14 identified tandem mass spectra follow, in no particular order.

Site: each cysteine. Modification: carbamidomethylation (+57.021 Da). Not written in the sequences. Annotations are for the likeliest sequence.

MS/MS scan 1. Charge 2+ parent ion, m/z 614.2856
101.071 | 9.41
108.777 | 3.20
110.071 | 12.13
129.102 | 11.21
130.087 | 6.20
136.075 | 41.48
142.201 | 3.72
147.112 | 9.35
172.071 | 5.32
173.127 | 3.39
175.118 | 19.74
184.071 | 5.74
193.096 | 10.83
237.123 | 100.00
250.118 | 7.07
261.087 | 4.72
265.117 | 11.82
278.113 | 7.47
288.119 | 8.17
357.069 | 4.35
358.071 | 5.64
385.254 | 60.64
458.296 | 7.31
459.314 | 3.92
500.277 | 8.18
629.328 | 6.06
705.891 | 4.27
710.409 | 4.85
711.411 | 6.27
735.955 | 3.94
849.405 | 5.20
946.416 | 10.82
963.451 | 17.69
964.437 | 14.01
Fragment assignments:
175.118 → y1 +R
385.254 → y3 +PI
500.277 → y4 +D
629.328 → y5 +E
849.405 → y7 +GY
963.451 → y8 +N
265.117 → b2 +TY
946.416 → y8-17
237.123 → a2
172.071 → int(NG)
250.118 → int(YN-28)
278.113 → int(YN)
136.075 → immonium Y
Rank 1: TYNGYEDPIR [secure]
Monoisotopic mass: 1226.5568 Da | Intensity explained: 68%

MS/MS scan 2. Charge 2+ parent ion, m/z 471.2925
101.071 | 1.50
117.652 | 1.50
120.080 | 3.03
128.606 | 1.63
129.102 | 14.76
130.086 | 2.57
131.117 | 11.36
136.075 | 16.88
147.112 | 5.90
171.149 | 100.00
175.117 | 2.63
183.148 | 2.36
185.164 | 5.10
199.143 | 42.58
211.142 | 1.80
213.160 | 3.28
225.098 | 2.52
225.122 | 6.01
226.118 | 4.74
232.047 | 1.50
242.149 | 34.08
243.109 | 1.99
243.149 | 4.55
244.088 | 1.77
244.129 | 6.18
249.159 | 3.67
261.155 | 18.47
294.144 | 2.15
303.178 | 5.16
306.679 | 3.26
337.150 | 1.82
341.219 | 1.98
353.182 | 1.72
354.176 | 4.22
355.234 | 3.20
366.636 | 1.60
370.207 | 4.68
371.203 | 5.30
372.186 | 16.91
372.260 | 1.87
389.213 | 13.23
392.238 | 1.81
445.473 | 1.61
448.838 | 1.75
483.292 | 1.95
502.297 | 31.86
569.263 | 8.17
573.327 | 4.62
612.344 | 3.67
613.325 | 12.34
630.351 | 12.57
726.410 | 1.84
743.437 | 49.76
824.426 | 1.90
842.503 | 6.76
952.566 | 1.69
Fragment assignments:
147.112 → y1 +K
261.155 → y2 +N
389.213 → y3 +Q
502.297 → y4 +I
630.351 → y5 +Q
743.437 → y6 +L
842.503 → y7 +V
199.143 → b2 +VV
129.102 → y1-18
130.086 → y1-17
244.129 → y2-17
371.203 → y3-18
372.186 → y3-17
613.325 → y5-17
726.410 → y6-17
171.149 → a2
185.164 → int(VL-28)
213.160 → int(VL)
242.149 → int(LQ)
243.109 → int(QN)
341.219 → int(VLQ)
355.234 → int(LQI)
370.207 → int(QIQ)
483.292 → int(LQIQ)
101.071 → immonium Q
Rank 1: VVLQIQNK [secure]
Monoisotopic mass: 940.5706 Da | Intensity explained: 78%

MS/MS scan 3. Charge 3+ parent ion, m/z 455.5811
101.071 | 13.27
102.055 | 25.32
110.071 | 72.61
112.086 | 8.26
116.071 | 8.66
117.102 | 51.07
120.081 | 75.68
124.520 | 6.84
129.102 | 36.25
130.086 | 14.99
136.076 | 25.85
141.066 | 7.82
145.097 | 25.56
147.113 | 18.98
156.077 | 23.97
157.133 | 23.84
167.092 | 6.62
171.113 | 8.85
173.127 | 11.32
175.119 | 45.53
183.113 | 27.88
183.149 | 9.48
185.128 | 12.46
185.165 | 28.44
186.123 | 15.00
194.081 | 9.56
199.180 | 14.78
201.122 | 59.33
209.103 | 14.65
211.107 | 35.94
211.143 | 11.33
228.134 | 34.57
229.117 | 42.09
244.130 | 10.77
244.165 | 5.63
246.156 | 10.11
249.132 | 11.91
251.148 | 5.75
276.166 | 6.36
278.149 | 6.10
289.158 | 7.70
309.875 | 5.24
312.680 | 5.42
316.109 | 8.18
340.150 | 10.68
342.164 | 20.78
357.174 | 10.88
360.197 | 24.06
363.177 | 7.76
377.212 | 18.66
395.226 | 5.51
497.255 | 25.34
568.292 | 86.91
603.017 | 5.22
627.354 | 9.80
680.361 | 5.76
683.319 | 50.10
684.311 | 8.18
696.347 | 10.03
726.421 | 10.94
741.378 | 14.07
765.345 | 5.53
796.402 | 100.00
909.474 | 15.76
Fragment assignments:
175.119 → y1 +R
289.158 → y2 +N
360.197 → y3 +A
497.255 → y4 +H
249.132 → y4^2
568.292 → y5 +A
683.319 → y6 +D
342.164 → y6^2
796.402 → y7 +L
909.474 → y8 +I
228.134 → b2 +VQ
357.174 → b3 +E
211.107 → b2-17
340.150 → b3-17
201.122 → int(EV-28)
209.103 → int(AH)
229.117 → int(EV)
101.071 → immonium Q
102.055 → immonium E
110.071 → immonium H
112.086 → immonium R-17
Rank 1: VQEVILDAHANR [secure]
Monoisotopic mass: 1363.7208 Da | Intensity explained: 53%

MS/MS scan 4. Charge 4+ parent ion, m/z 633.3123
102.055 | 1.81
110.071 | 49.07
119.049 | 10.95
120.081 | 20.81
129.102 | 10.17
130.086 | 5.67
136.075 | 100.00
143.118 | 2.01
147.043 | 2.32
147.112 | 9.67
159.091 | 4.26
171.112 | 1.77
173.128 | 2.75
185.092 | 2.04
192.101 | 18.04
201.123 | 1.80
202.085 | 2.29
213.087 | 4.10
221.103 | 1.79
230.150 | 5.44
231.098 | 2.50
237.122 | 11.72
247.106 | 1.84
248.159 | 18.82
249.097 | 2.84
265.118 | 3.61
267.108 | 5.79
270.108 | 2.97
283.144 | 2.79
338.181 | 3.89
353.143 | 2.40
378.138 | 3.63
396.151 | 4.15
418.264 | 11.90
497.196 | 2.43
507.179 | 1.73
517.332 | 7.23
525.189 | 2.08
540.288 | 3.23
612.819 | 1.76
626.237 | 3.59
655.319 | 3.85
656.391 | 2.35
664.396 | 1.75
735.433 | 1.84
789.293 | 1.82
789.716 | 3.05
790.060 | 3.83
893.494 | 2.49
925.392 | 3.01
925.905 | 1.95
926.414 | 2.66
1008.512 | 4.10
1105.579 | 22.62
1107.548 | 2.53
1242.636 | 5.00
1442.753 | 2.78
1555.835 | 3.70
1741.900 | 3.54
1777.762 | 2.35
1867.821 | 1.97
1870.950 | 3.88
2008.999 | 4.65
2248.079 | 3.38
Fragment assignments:
147.112 → y1 +K
248.159 → y2 +T
418.264 → y4 +GI
1555.835 → y15
1741.900 → y16 +W
1870.950 → y17 +E
789.716 → y21^3
265.118 → b2 +YT
789.293 → b6
129.102 → y1-18
130.086 → y1-17
230.150 → y2-18
201.123 → y4-17^2
2248.079 → y20-18
247.106 → b2-18
237.122 → a2
143.118 → int(IG-28)
171.112 → int(IG)
185.092 → int(PD-28)
213.087 → int(PD)
231.098 → int(TE)
249.097 → int(EH-18)
267.108 → int(EH)
270.108 → int(PDG)
338.181 → int(SLH)
378.138 → int(EEH-18)
396.151 → int(EEH)
497.196 → int(TEEH)
525.189 → int(EEHE)
102.055 → immonium E
110.071 → immonium H
120.081 → immonium F
136.075 → immonium Y
159.091 → immonium W
Rank 1: YTEEHEWVSLHPDGTAFIGITK [probable]
Monoisotopic mass: 2529.2176 Da | Intensity explained: 71%

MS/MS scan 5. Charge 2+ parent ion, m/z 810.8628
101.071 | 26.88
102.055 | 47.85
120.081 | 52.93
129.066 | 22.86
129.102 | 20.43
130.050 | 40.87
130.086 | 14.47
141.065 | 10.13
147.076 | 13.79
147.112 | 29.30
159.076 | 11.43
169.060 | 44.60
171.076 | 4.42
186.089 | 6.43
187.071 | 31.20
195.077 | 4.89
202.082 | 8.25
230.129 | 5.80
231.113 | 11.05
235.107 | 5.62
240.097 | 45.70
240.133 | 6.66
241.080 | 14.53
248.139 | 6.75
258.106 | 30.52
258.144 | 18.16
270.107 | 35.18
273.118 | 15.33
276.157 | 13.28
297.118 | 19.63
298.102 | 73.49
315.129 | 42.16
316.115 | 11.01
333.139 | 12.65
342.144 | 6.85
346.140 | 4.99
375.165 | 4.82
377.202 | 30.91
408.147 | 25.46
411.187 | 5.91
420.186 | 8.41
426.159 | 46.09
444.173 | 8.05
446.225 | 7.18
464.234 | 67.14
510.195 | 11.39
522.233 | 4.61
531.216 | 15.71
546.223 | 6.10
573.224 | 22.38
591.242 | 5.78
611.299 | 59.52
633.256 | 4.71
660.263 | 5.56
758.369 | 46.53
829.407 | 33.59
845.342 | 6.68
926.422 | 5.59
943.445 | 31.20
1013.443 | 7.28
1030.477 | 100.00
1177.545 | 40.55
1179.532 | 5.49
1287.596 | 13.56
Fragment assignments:
147.112 → y1 +K
276.157 → y2 +E
377.202 → y3 +T
464.234 → y4 +S
611.299 → y5 +F
758.369 → y6 +F
829.407 → y7 +A
943.445 → y8 +N
1030.477 → y9 +S
1177.545 → y10 +F
187.071 → b2 +EG
316.115 → b3 +E
444.173 → b4 +Q
591.242 → b5 +F
129.102 → y1-18
130.086 → y1-17
258.144 → y2-18
446.225 → y4-18
926.422 → y8-17
1013.443 → y9-17
1287.596 → y11-18
169.060 → b2-18
298.102 → b3-18
426.159 → b4-18
573.224 → b5-18
660.263 → b6-18
845.342 → b8-18
102.055 → a1
159.076 → a2
186.089 → int(NA)
202.082 → int(SN)
235.107 → int(FS)
240.097 → int(EQ-18)
258.106 → int(EQ)
273.118 → int(SNA)
297.118 → int(GEQ-18)
315.129 → int(GEQ)
420.186 → int(FSNA)
101.071 → immonium Q
120.081 → immonium F
Rank 1: EGEQFSNAFFSTEK [secure]
Monoisotopic mass: 1619.7104 Da | Intensity explained: 80%

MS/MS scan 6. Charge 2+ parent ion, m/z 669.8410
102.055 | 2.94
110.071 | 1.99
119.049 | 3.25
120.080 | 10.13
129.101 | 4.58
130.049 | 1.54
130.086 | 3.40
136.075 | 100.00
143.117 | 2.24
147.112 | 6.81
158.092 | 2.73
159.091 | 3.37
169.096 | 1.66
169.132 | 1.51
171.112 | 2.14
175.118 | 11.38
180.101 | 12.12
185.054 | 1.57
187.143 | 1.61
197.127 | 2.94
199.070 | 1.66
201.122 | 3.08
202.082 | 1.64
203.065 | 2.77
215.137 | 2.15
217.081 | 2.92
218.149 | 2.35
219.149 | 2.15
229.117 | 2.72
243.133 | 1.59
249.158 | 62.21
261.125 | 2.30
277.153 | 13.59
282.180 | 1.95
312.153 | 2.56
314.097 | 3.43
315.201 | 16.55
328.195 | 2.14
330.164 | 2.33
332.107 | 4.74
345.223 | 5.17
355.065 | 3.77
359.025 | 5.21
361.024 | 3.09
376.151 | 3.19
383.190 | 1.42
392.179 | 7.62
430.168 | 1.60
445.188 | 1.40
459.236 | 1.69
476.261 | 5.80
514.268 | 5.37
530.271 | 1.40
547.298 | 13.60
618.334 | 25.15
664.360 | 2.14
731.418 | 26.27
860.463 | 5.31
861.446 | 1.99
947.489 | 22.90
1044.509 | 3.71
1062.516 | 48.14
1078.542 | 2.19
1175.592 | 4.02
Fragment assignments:
175.118 → y1 +R
345.223 → y3 +GI
476.261 → y4 +M
547.298 → y5 +A
618.334 → y6 +A
731.418 → y7 +L
860.463 → y8 +E
947.489 → y9 +S
1062.516 → y10 +D
1175.592 → y11 +L
277.153 → b2 +YL
392.179 → b3 +D
158.092 → y1-17
328.195 → y3-17
459.236 → y4-17
530.271 → y5-17
1044.509 → y10-18
249.158 → a2
143.117 → int(GI-28)
171.112 → int(GI)
185.054 → int(DS-18)
199.070 → int(SE-18)
201.122 → int(LD-28)
203.065 → int(DS)
215.137 → int(EL-28)
217.081 → int(SE)
229.117 → int(LD)
243.133 → int(EL)
312.153 → int(SEL-18)
314.097 → int(DSE-18)
330.164 → int(SEL)
332.107 → int(DSE)
445.188 → int(LDSE)
102.055 → immonium E
136.075 → immonium Y
Rank 1: YLDSELAAMGIR [secure]
Monoisotopic mass: 1337.6649 Da | Intensity explained: 78%

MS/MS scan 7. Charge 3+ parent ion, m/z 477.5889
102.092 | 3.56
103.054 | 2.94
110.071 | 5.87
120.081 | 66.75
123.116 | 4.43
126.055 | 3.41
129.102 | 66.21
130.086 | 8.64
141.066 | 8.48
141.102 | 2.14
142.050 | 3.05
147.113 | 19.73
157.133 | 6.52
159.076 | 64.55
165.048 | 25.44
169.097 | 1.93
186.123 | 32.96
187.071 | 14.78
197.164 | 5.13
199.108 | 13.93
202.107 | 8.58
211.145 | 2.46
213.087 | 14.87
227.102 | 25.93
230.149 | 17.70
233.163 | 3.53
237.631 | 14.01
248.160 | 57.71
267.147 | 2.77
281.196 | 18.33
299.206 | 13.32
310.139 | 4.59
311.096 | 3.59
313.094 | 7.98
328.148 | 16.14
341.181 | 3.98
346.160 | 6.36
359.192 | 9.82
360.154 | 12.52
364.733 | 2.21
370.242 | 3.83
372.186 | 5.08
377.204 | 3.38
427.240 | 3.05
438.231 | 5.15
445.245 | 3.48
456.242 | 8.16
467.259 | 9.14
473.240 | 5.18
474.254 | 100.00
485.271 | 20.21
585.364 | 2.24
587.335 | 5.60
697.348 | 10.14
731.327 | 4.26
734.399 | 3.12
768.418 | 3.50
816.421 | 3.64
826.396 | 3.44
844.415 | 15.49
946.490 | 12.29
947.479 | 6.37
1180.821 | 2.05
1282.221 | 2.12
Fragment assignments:
147.113 → y1 +K
248.160 → y2 +T
377.204 → y3 +E
474.254 → y4 +P
237.631 → y4^2
587.335 → y5 +L
734.399 → y6 +F
946.490 → y8 +PD
187.071 → b2 +DA
372.186 → b4 +GK
485.271 → b5 +L
697.348 → b7 +PD
844.415 → b8 +F
129.102 → y1-18
130.086 → y1-17
230.149 → y2-18
359.192 → y3-18
456.242 → y4-18
467.259 → b5-18
826.396 → b8-18
159.076 → a2
816.421 → a8
186.123 → int(GK)
199.108 → int(PE-28)
211.145 → int(LP)
213.087 → int(PD)
227.102 → int(PE)
299.206 → int(GKL)
310.139 → int(PET-18)
328.148 → int(PET)
360.154 → int(PDF)
370.242 → int(AGKL)
473.240 → int(LPDF)
120.081 → immonium F
Rank 1: DAGKLPDFLPETK [secure]
Monoisotopic mass: 1429.7453 Da | Intensity explained: 81%

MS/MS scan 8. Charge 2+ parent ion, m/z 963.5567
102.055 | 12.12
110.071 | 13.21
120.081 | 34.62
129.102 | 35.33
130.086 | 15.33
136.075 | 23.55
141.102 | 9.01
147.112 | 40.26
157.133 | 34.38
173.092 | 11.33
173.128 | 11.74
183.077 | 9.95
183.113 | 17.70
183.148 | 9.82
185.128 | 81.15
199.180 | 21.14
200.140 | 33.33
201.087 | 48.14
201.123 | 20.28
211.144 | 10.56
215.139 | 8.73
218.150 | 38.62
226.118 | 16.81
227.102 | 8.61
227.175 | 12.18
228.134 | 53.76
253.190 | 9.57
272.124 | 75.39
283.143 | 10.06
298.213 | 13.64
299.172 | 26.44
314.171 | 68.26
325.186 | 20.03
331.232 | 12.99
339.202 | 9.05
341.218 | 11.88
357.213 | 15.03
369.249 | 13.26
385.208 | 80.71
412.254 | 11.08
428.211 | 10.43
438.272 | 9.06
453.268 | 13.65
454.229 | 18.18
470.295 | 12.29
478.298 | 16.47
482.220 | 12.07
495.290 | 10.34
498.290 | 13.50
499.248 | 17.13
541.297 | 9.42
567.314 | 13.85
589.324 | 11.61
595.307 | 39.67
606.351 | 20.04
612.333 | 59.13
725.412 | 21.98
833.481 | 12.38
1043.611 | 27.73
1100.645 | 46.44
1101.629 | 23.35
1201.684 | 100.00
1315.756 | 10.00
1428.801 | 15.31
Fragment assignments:
147.112 → y1 +K
218.150 → y2 +A
331.232 → y3 +I
478.298 → y4 +F
606.351 → y5 +Q
833.481 → y7 +NI
1043.611 → y9 +PL
1100.645 → y10 +G
1201.684 → y11 +T
1428.801 → y13 +NI
185.128 → b2 +IA
314.171 → b3 +E
385.208 → b4 +A
498.290 → b5 +L
612.333 → b6 +N
725.412 → b7 +I
129.102 → y1-18
130.086 → y1-17
200.140 → y2-18
201.123 → y2-17
589.324 → y5-17
595.307 → b6-17
157.133 → a2
357.213 → a4
470.295 → a5
173.092 → int(AE-28)
183.077 → int(AE-18)
183.148 → int(PL-28)
201.087 → int(AE)
211.144 → int(PL)
215.139 → int(IT)
228.134 → int(LN)
272.124 → int(AEA)
299.172 → int(ALN)
325.186 → int(PLN)
341.218 → int(LNI)
412.254 → int(ALNI)
428.211 → int(EALN)
438.272 → int(PLNI)
102.055 → immonium E
120.081 → immonium F
Rank 1: IAEALNITGPLNIQFIAK [secure]
Monoisotopic mass: 1925.0986 Da | Intensity explained: 80%

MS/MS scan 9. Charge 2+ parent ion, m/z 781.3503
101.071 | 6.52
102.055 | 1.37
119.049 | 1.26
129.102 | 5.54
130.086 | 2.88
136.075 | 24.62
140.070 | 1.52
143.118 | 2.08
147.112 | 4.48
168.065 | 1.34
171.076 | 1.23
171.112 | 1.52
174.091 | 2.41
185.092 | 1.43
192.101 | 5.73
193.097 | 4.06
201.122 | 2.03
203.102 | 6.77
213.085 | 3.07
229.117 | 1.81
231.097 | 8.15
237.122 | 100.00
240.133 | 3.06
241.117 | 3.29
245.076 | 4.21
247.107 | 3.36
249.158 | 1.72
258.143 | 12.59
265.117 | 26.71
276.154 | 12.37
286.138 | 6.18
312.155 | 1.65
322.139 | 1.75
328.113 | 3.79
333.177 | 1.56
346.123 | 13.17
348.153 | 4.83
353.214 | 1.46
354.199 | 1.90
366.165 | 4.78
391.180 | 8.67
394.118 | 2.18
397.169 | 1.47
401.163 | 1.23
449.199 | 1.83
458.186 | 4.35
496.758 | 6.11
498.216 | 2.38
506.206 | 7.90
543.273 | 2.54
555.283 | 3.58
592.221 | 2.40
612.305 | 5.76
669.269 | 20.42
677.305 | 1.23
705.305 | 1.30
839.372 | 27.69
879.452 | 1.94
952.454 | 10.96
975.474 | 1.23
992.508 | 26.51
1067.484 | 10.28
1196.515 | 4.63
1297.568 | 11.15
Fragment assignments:
147.112 → y1 +K
276.154 → y2 +E
391.180 → y3 +D
506.206 → y4 +D
669.269 → y5 +Y
839.372 → y7 +GI
952.454 → y8 +L
1067.484 → y9 +D
1196.515 → y10 +E
129.102 → y1-18
130.086 → y1-17
258.143 → y2-18
102.055 → a1
286.138 → int(DLG)
449.199 → int(GIYD)
136.075 → immonium Y
Rank 1: EHVEDLGIYDDEK [probable]
Monoisotopic mass: 1560.6944 Da | Intensity explained: 35%

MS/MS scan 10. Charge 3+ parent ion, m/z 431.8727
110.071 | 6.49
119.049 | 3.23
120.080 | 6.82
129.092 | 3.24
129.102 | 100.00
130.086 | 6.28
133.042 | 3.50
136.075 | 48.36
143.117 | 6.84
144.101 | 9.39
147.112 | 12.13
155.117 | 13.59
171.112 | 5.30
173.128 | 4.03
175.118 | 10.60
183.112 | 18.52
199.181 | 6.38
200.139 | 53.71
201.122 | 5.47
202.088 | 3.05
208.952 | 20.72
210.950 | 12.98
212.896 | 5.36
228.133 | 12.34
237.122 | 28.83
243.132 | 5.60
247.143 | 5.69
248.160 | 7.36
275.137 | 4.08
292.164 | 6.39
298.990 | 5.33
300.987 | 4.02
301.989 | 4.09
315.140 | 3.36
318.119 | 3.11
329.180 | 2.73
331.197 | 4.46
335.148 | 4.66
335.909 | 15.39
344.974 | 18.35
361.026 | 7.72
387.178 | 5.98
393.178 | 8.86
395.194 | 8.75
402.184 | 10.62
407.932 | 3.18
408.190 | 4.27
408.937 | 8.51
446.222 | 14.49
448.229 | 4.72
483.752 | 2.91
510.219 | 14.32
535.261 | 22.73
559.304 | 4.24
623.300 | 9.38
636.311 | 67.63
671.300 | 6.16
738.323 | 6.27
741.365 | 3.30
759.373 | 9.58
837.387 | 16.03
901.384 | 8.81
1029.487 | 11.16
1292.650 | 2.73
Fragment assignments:
147.112 → y1 +K
248.160 → y2 +T
395.194 → y3 +M[+15.9949]
510.219 → y4 +D
623.300 → y5 +I
738.323 → y6 +D
901.384 → y7 +Y
1029.487 → y8 +K
671.300 → b5
129.102 → y1-18
130.086 → y1-17
331.197 → y3-64
446.222 → y4-64
559.304 → y5-64
237.122 → a2
136.075 → immonium Y
Rank 1: TYKYDIDM[+15.9949]TK [secure]
Monoisotopic mass: 1292.5959 Da | Intensity explained: 38%

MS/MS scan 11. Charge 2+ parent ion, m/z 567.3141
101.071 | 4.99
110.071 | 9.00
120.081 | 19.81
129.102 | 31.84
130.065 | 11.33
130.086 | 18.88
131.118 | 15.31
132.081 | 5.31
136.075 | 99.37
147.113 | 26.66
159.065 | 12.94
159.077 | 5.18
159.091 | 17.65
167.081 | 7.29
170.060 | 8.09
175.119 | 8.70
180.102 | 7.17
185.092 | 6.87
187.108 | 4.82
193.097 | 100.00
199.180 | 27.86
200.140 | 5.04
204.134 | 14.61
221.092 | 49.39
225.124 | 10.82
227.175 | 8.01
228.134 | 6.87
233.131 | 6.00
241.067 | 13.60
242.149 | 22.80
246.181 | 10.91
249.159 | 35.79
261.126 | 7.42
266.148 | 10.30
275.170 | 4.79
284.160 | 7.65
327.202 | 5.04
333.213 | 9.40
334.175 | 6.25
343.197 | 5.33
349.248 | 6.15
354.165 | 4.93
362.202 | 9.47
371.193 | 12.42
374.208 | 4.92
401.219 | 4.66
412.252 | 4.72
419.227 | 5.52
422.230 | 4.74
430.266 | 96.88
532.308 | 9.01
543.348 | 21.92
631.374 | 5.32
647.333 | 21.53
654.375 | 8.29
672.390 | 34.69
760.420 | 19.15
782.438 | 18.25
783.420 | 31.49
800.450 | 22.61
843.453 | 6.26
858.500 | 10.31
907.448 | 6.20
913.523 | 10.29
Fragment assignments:
147.113 → y1 +K
204.134 → y2 +G
275.170 → y3 +A
362.202 → y4 +S
647.333 → y7 +GLD
760.420 → y8 +L
907.448 → y9 +M[+15.9949]
227.175 → b2 +IL
374.208 → b3 +M[+15.9949]
129.102 → y1-18
130.086 → y1-17
187.108 → y2-17
843.453 → y9-64
199.180 → a2
Rank 1: ILM[+15.9949]LGLDSAGK [secure]
Monoisotopic mass: 1132.6162 Da | Intensity explained: 19%

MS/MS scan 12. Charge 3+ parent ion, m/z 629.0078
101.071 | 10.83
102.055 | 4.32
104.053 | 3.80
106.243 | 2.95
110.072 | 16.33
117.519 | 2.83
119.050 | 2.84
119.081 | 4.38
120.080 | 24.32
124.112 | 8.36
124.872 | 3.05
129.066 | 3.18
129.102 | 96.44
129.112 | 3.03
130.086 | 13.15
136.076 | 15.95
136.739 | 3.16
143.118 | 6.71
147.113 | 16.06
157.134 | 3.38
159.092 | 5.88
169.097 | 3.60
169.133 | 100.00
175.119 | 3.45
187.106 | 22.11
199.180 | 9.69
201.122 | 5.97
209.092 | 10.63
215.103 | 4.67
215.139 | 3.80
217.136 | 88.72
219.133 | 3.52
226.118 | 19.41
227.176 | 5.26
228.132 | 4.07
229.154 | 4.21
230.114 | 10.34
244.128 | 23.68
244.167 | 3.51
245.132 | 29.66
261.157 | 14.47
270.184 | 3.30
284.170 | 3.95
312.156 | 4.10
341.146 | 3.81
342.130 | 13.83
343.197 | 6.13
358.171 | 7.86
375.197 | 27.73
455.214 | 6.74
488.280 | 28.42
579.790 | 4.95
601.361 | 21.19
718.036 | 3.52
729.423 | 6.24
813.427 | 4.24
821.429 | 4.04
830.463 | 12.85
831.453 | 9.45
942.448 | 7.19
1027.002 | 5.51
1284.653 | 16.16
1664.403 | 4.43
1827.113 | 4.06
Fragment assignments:
147.113 → y1 +K
261.157 → y2 +N
375.197 → y3 +N
488.280 → y4 +L
601.361 → y5 +L
729.423 → y6 +Q
830.463 → y7 +T
245.132 → b2 +IM
813.427 → b7
942.448 → b8 +E
1284.653 → b11 +ITQ
129.102 → y1-18
130.086 → y1-17
244.128 → y2-17
358.171 → y3-17
217.136 → a2
342.130 → int(PDE)
343.197 → int(ITQ)
455.214 → int(PDEI)
101.071 → immonium Q
102.055 → immonium E
104.053 → immonium M
Rank 1: IMLDKPDEITQLLNNK [secure]
Monoisotopic mass: 1884.0026 Da | Intensity explained: 55%

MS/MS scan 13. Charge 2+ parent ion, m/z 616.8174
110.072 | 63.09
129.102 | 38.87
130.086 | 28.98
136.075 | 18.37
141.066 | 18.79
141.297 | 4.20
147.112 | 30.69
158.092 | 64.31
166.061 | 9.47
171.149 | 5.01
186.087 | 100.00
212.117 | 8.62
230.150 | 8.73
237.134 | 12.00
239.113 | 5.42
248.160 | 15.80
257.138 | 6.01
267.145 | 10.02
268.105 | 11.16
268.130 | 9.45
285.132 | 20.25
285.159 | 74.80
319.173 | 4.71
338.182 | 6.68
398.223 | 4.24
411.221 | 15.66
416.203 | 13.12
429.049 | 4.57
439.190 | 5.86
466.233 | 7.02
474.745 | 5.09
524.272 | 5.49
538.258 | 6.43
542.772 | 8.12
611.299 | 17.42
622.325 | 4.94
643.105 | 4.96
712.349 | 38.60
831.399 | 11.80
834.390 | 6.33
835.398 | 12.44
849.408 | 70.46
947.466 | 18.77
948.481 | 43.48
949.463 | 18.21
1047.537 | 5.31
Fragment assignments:
147.112 → y1 +K
248.160 → y2 +T
411.221 → y3 +Y
611.299 → y5 +AE
712.349 → y6 +T
849.408 → y7 +H
948.481 → y8 +V
474.745 → y8^2
1047.537 → y9 +V
524.272 → y9^2
186.087 → b2 +NA
285.159 → b3 +V
622.325 → b6 +VHT
129.102 → y1-18
130.086 → y1-17
230.150 → y2-18
831.399 → y7-18
416.203 → y7-18^2
466.233 → y8-17^2
267.145 → b3-18
268.130 → b3-17
338.182 → b7-18^2
158.092 → a2
237.134 → int(VH)
239.113 → int(HT)
439.190 → int(HTAE)
110.072 → immonium H
136.075 → immonium Y
Rank 1: NAVVHTAEYTK [secure]
Monoisotopic mass: 1231.6197 Da | Intensity explained: 81%

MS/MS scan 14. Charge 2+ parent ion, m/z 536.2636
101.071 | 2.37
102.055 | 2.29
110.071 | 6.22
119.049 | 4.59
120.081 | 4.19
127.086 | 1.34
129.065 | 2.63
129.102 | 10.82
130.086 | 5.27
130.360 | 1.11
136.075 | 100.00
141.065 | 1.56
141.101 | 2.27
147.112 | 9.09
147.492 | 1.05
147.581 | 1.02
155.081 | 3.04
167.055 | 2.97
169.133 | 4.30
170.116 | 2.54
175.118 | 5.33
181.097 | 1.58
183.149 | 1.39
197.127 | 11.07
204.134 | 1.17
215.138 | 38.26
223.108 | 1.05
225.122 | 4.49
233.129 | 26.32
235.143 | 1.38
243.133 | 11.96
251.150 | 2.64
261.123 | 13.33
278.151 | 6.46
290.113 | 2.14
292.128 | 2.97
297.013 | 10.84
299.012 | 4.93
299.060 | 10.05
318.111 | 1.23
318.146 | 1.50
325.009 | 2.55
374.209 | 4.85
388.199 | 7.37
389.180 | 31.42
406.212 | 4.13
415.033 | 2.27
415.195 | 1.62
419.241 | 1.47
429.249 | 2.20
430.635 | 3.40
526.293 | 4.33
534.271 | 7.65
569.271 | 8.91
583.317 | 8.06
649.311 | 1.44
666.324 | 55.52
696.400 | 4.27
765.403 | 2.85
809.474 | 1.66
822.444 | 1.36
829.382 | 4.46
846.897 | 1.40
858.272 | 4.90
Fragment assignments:
147.112 → y1 +K
278.151 → y2 +M
406.212 → y3 +Q
569.271 → y4 +Y
829.382 → y6 +YP
415.195 → y6^2
243.133 → b2 +EL
666.324 → b5 +YPY
129.102 → y1-18
130.086 → y1-17
261.123 → y2-17
388.199 → y3-18
389.180 → y3-17
649.311 → y5-17
225.122 → b2-18
102.055 → a1
215.138 → a2
292.128 → int(YQ)
101.071 → immonium Q
136.075 → immonium Y
Rank 1: ELYPYQMK [secure]
Monoisotopic mass: 1070.5107 Da | Intensity explained: 65%

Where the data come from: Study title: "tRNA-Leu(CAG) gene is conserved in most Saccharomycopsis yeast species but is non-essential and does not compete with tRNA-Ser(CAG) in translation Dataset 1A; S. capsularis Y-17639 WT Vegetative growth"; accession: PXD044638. Taxonomy: Saccharomycopsis capsularis. Cells scraped from plates, lysed and digested with LysC/trypsin using Preomics iST kit, with or without iST column fractionation; C18 nanoLC (60 or 180 min gradient) on Q Exactive, data-dependent top-12 HCD. Digestion was done with trypsin. Analysis was carried out on Q Exactive. The peak lists were processed by MaxQuant, which moves fragments of known charge to their 1+ m/z.